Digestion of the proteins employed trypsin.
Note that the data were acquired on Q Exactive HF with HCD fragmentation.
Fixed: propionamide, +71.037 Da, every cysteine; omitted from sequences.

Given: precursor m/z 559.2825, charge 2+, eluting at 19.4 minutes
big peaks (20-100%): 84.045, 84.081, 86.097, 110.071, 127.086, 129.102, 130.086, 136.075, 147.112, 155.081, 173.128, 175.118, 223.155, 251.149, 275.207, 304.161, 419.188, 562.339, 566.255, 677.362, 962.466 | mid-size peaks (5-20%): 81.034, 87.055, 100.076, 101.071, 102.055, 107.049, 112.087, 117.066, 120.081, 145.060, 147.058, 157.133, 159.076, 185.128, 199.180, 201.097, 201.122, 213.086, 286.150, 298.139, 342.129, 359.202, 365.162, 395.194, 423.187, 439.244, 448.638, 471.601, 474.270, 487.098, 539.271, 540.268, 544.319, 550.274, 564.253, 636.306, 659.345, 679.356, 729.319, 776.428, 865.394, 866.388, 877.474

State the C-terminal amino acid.
K (lysine).

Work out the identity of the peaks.
147.112 -> y1 +K; 275.207 -> y2 +K; 562.339 -> y4 +CL; 677.362 -> y5 +D; 776.428 -> y6 +V; 877.474 -> y7 +T; 439.244 -> y7²⁺; 342.129 -> b3 +[Gln->pyro-Glu]-QET; 129.102 -> y1-H2O; 130.086 -> y1-NH3; 659.345 -> y5-H2O; 423.187 -> b4-H2O; 84.045 -> a1; 213.086 -> a2; 550.274 -> parent-H2O²⁺; 84.081 -> imm K-NH3; 86.097 -> imm L/I; 101.071 -> imm Q; 102.055 -> imm E

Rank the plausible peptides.
[Gln->pyro-Glu]-QETVDCLKK, 0.99

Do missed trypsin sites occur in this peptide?
Number missed: 1, directly after K8.